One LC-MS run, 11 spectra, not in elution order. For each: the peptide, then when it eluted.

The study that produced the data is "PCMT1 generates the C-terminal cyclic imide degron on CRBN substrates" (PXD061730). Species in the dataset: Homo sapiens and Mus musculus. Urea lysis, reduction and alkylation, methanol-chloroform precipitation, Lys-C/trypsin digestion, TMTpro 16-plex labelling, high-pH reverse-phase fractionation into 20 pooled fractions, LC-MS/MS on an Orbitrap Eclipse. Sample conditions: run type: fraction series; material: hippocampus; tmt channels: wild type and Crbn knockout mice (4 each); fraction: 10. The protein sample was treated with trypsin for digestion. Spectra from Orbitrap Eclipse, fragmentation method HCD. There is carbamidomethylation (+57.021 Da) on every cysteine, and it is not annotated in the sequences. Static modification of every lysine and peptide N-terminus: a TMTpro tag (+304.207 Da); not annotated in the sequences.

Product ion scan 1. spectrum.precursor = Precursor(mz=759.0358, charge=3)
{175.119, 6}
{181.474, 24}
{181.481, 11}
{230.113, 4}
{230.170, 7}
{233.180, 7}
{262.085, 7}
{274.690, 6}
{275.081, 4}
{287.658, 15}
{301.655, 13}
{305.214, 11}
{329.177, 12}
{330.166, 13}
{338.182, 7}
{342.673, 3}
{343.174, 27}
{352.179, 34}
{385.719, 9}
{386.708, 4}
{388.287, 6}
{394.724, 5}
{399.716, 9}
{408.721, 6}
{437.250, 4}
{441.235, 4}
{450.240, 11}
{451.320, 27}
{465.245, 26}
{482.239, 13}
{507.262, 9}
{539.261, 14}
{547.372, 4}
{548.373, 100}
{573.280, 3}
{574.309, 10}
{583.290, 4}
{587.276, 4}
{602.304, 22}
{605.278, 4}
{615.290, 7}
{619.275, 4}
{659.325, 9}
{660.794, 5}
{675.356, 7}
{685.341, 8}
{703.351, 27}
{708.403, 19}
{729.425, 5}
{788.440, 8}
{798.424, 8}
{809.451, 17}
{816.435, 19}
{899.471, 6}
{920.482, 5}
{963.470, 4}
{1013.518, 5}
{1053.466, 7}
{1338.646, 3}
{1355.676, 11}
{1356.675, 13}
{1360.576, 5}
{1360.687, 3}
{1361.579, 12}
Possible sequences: {"CHTIM(+15.99)NCTQTCPK": "almost certain"}
Peaks accounted for: internal TQ 230.113; internal M(+15.99)N 262.085; y2^2+ 274.690; internal NC 275.081; b2^2+ 301.655; whole tag 305.214; b3-H2O^2+ 343.174; b3^2+ 352.179; b4-H2O^2+ 399.716; b4^2+ 408.721; a1 437.250; y1 451.320; b1 465.245; b5^2+ 482.239; b6^2+ 539.261; y2 548.373; a2 574.309; b2 602.304; b7^2+ 619.275; b8-H2O^2+ 660.794; a3 675.356; b3-H2O 685.341; b3 703.351; y3 708.403; a4 788.440; b4-H2O 798.424; y4 809.451; b4 816.435; b5-CH4SO 899.471; y5-NH3 920.482; b5 963.470; b6-CH4SO 1013.518
Retention time: 71.5 min

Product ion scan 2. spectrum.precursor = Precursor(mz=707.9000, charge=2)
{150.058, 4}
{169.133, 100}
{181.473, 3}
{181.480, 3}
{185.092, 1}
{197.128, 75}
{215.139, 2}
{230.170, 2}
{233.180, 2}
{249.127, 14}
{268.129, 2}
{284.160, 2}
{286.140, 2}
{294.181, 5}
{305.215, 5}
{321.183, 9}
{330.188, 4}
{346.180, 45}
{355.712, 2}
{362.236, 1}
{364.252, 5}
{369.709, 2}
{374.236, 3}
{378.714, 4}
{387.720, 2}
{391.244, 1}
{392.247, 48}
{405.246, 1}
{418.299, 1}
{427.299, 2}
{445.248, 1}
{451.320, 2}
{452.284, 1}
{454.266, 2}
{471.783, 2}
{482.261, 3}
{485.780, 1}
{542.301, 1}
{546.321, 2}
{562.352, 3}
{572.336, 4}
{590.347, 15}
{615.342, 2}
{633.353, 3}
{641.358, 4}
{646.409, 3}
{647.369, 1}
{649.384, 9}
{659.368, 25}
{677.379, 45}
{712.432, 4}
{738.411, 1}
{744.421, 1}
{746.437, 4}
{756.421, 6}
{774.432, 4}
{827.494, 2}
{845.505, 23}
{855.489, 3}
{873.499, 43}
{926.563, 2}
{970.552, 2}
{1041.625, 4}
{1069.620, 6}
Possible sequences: {"SPTSPVPVPVM": "almost certain"}
Peaks accounted for: y1 150.058; internal PV-CO 169.133; internal SP 185.092; internal PV 197.128; y2 249.127; internal PTS-H2O 268.129; internal SPV 284.160; internal PTS 286.140; internal PVP 294.181; whole tag 305.215; y3 346.180; a1 364.252; b1 392.247; y4 445.248; internal PTSPV 482.261; y5 542.301; a3 562.352; b3-H2O 572.336; b3 590.347; a4 649.384; b4-H2O 659.368; b4 677.379; a5 746.437; b5-H2O 756.421; b5 774.432; a6 845.505; b6-H2O 855.489; b6 873.499; b7 970.552; a8 1041.625; b8 1069.620
Retention time: 115.6 min

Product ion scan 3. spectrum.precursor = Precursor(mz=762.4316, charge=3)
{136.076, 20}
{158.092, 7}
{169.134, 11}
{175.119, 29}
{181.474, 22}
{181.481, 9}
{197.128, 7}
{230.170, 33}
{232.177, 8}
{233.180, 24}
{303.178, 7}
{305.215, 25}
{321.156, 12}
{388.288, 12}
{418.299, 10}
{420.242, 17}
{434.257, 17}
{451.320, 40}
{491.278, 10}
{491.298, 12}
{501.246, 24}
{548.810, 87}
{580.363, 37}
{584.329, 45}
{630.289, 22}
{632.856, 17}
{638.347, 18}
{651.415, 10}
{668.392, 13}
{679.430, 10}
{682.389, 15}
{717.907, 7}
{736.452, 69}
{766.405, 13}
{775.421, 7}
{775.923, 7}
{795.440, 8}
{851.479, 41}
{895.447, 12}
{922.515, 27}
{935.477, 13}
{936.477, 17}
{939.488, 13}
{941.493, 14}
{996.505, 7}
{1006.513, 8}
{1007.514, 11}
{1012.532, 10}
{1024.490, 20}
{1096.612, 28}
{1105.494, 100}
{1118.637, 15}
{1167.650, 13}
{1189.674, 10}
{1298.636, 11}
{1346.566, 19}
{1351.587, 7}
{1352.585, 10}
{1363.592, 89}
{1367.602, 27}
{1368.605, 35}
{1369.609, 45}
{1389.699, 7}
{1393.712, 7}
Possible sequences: {"EKDDAPVADGVEK": "almost certain"}
Peaks accounted for: whole tag 305.215; b1 434.257; y1 451.320; b3^2+ 491.298; b4^2+ 548.810; y2 580.363; b5^2+ 584.329; b6^2+ 632.856; y3 679.430; b7^2+ 682.389; b8^2+ 717.907; y4 736.452; b9^2+ 775.421; b9^2+ isotope 775.923; y5 851.479; y6 922.515; b4 1096.612; y8 1118.637; b5 1167.650; y9 1189.674
Probably mixed in: DAFQEEYYR (2+), giving y1 175.119; b2 491.278; y3 501.246; y4 630.289; b3 638.347; b4 766.405; b5 895.447; b6 1024.490; y8 1105.494
Retention time: 84.8 min

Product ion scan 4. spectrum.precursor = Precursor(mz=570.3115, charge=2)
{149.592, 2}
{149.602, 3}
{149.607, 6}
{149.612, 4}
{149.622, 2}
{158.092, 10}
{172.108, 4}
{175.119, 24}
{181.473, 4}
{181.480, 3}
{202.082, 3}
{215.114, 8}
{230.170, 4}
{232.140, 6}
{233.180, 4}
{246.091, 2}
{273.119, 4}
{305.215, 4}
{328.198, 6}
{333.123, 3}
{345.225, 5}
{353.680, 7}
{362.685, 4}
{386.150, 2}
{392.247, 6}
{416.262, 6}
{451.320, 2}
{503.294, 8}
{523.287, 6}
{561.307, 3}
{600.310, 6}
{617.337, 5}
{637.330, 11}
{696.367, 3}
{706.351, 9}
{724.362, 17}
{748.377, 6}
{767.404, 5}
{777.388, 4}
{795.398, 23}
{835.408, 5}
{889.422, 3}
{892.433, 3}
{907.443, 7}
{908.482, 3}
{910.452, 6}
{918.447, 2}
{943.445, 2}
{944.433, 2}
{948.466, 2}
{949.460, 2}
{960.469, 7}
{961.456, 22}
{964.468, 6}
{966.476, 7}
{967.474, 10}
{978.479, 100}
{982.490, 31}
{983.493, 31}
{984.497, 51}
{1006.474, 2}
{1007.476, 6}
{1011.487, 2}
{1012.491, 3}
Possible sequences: {"SMNSALGR": "almost certain"}
Peaks accounted for: y1-NH3 158.092; y1 175.119; y2-NH3 215.114; y2 232.140; internal NSA 273.119; whole tag 305.215; y3-NH3 328.198; internal MNS 333.123; y3 345.225; b1 392.247; y4 416.262; y5 503.294; b2 523.287; precursor-H2O^2+ 561.307; y6-NH3 600.310; y6 617.337; b3 637.330; a4 696.367; b4-H2O 706.351; b4 724.362; y7 748.377; a5 767.404; b5-H2O 777.388; b5 795.398; b6 908.482
Retention time: 65.2 min

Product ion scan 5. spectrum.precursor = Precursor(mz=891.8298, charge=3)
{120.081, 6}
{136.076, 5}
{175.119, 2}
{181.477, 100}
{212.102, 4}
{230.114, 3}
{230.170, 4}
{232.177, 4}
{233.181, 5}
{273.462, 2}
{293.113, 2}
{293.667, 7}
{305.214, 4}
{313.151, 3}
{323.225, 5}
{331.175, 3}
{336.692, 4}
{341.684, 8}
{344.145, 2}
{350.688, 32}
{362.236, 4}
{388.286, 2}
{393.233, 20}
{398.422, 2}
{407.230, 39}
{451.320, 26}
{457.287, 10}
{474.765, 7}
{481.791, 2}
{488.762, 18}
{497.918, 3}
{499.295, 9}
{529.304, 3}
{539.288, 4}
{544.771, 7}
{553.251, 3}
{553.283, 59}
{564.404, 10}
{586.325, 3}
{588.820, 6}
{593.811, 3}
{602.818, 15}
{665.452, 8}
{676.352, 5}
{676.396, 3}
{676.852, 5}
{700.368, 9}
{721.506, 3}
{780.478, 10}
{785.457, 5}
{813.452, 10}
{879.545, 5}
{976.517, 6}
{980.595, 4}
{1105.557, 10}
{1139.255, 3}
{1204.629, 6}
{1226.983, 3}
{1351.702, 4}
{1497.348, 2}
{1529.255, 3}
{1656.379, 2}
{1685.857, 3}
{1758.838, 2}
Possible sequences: {"GHSNIYEVFLTQTVDTLK": "almost certain"}
Peaks accounted for: imm(F) 120.081; imm(Y) 136.076; internal TQ-H2O 212.102; internal TQ 230.114; internal YE 293.113; b3^2+ 293.667; whole tag 305.214; b4-H2O^2+ 341.684; b4^2+ 350.688; b1 362.236; b5^2+ 407.230; y1 451.320; y6-H2O^2+ 481.791; b6^2+ 488.762; b2 499.295; b7-NH3^2+ 544.771; b7^2+ 553.283; y2 564.404; b3 586.325; b8-H2O^2+ 593.811; b8^2+ 602.818; y3 665.452; b9^2+ 676.352; b9^2+ isotope 676.852; b4 700.368; y4 780.478; a5 785.457; b5 813.452; y5 879.545; b6 976.517; y6 980.595; b7 1105.557; b8 1204.629; b9 1351.702
Retention time: 164.4 min

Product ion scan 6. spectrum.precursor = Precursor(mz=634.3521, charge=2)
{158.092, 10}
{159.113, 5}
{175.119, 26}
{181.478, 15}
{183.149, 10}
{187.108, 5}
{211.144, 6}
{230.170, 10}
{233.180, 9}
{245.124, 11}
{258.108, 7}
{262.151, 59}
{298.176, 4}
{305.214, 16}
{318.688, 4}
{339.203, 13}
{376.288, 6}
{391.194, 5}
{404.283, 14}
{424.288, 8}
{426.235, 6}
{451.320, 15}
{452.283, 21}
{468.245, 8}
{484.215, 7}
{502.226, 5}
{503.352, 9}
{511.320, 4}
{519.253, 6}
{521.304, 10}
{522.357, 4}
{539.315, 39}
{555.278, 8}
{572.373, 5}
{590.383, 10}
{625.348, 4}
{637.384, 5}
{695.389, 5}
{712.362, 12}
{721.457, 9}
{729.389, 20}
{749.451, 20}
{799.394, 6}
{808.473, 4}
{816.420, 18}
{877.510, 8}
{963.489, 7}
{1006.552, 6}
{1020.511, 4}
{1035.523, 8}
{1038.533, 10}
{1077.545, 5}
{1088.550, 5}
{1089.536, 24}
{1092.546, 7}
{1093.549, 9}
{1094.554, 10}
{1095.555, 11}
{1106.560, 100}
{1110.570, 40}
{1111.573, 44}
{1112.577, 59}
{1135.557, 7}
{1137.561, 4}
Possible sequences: {"FSPIQESR": "almost certain"}
Peaks accounted for: y1-NH3 158.092; y1 175.119; y2-NH3 245.124; y2 262.151; internal SPI 298.176; whole tag 305.214; internal PIQ 339.203; y3 391.194; a1 424.288; internal SPIQ 426.235; b1 452.283; internal PIQE 468.245; y4-NH3 502.226; a2 511.320; y4 519.253; b2-H2O 521.304; b2 539.315; internal PIQES 555.278; precursor-H2O^2+ 625.348; y6-NH3 712.362; a4 721.457; y6 729.389; b4 749.451; y7-NH3 799.394; y7 816.420; b5 877.510; b6 1006.552
Retention time: 81.5 min

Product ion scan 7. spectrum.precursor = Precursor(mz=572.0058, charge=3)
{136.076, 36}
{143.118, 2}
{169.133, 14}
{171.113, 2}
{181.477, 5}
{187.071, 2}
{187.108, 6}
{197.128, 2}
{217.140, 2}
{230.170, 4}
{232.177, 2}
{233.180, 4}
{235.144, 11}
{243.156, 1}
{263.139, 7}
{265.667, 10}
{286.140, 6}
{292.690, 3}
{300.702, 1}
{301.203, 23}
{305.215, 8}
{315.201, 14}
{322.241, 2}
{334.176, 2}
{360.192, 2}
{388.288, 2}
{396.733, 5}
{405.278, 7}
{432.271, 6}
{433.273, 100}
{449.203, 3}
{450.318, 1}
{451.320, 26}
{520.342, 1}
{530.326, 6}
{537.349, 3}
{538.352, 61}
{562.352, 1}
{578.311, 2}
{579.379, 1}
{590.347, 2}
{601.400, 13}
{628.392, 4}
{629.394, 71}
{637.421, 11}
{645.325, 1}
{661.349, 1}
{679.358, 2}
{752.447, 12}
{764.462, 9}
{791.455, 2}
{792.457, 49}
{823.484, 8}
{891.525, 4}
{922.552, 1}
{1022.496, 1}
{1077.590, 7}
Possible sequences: {"QPVYVADVSK": "almost certain"}
Peaks accounted for: imm(Y) 136.076; internal VA-CO 143.118; internal PV-CO 169.133; internal VA 171.113; internal AD 187.071; internal VS 187.108; internal PV 197.128; internal VY-CO 235.144; internal VY 263.139; internal VAD 286.140; whole tag 305.215; internal YVA 334.176; internal PVY 360.192; a1 405.278; b1 433.273; internal YVAD 449.203; y1 451.320; y2-H2O 520.342; b2 530.326; y2 538.352; a3 601.400; b3 629.394; y3 637.421; internal PVYVAD 645.325; y4 752.447; a4 764.462; b4 792.457; y5 823.484; b5 891.525; y6 922.552; b7 1077.590
Retention time: 97.9 min

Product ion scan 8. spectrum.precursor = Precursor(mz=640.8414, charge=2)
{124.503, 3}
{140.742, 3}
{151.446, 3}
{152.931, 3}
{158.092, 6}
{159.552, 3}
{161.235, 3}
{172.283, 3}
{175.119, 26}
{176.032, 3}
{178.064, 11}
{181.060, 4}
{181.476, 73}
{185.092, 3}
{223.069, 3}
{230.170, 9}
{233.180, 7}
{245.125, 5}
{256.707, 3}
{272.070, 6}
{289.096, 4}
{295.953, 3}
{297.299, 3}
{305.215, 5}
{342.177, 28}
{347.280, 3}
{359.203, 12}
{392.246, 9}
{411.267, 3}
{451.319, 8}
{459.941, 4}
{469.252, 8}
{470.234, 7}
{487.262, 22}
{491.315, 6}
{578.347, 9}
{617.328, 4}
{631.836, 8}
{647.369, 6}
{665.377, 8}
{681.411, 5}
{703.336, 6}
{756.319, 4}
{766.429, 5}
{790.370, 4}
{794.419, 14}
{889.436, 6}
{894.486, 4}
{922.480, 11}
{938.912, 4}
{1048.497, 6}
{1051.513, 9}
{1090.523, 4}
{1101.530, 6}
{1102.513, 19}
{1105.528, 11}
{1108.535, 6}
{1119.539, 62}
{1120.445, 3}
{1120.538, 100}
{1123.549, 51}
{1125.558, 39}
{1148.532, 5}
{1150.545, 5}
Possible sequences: {"SVSSEQPSR": "almost certain"}
Peaks accounted for: y1-NH3 158.092; y1 175.119; y2-NH3 245.125; whole tag 305.215; y3-NH3 342.177; y3 359.203; b1 392.246; y4-H2O 469.252; y4-NH3 470.234; y4 487.262; b2 491.315; b3 578.347; precursor-H2O^2+ 631.836; b4-H2O 647.369; b4 665.377; y6 703.336; a5 766.429; y7 790.370; b5 794.419; y8 889.436; a6 894.486; b6 922.480
Retention time: 40.7 min

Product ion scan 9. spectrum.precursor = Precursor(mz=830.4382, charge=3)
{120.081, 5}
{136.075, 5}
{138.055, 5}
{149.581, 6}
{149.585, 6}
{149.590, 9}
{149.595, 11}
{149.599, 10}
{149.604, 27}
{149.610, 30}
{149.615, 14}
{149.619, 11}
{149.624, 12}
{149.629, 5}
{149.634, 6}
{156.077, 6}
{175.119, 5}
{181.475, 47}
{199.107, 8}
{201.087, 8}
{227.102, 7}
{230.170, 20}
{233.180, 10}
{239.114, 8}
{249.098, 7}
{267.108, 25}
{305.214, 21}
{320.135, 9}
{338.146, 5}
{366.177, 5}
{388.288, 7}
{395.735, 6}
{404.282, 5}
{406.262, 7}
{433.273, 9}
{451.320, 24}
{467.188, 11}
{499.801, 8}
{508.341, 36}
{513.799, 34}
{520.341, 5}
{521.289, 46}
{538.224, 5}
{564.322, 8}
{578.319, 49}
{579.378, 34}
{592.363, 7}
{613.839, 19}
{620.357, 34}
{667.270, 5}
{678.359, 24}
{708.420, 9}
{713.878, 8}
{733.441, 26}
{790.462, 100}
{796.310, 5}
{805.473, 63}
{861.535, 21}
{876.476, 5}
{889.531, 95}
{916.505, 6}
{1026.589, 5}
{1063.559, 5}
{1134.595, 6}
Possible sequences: {"TDVLGVHEAEAEEPEAGK": "almost certain"}
Peaks accounted for: internal EP-CO 199.107; internal EA 201.087; internal EP 227.102; internal HE-CO 239.114; internal HE-H2O 249.098; internal HE 267.108; whole tag 305.214; internal HEA-H2O 320.135; internal HEA 338.146; internal VHE 366.177; b1 406.262; y1 451.320; internal HEAE 467.188; y2 508.341; b7^2+ 513.799; b2 521.289; b8^2+ 578.319; y3 579.378; a3 592.363; b9^2+ 613.839; b3 620.357; b10^2+ 678.359; y4 708.420; b11^2+ 713.878; b4 733.441; b5 790.462; y5 805.473; a6 861.535; b6 889.531; y6-H2O 916.505; b7 1026.589; y7 1063.559; y8 1134.595
Retention time: 99.0 min

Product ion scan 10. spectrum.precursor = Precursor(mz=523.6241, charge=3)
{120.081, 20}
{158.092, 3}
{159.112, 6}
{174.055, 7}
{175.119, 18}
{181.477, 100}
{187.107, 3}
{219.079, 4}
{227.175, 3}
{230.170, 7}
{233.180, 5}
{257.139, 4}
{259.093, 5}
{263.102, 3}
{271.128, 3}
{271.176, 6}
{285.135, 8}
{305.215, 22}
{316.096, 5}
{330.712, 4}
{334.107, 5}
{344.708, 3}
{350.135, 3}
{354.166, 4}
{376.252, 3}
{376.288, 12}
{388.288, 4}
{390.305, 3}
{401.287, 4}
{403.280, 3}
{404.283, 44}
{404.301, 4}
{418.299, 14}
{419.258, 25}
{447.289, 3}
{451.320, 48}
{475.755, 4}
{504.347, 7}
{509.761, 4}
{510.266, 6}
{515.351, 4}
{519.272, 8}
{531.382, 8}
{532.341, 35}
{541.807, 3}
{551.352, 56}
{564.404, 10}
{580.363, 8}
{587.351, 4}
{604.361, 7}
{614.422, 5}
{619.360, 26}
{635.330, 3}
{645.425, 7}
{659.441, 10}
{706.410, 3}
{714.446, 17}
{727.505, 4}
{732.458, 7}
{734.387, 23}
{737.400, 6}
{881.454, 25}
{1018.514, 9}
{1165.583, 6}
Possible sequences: {"VFHFDSMLLR": "almost certain"}
Peaks accounted for: imm(F) 120.081; y1-NH3 158.092; y1 175.119; y2-NH3 271.176; whole tag 305.215; internal DSM-H2O 316.096; internal DSM 334.107; b3^2+ 344.708; internal FDS 350.135; a1 376.288; y3 401.287; b1 404.283; b5^2+ 475.755; y8^2+ 509.761; b6-H2O^2+ 510.266; b6^2+ 519.272; b2 551.352; y5 619.360; y6 734.387; y7 881.454; y8 1018.514; y9 1165.583
Retention time: 141.2 min

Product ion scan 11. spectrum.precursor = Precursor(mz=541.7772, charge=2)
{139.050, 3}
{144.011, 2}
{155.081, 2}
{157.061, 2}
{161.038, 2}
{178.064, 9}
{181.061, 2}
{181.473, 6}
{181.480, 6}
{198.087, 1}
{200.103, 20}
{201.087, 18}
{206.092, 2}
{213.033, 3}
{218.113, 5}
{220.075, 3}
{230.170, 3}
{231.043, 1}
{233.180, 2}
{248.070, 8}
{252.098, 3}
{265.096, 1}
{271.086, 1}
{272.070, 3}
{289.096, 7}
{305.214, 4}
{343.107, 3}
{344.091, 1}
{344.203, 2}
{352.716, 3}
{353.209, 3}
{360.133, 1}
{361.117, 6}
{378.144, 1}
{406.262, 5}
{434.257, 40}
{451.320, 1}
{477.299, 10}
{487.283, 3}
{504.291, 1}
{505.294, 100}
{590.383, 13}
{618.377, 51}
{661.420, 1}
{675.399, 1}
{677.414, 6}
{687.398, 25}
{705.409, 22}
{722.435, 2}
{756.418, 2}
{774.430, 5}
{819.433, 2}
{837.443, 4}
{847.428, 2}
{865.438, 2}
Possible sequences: {"EALSCQA": "highly likely"}
Peaks accounted for: y2-H2O 200.103; y2-NH3 201.087; y2 218.113; internal SC-CO 220.075; internal SC 248.070; internal CQ 289.096; whole tag 305.214; y3-H2O 360.133; y3-NH3 361.117; y3 378.144; a1 406.262; b1 434.257; a2 477.299; b2-H2O 487.283; b2 505.294; a3 590.383; b3 618.377; a4 677.414; b4-H2O 687.398; b4 705.409; a5 837.443; b5-H2O 847.428; b5 865.438
Retention time: 61.2 min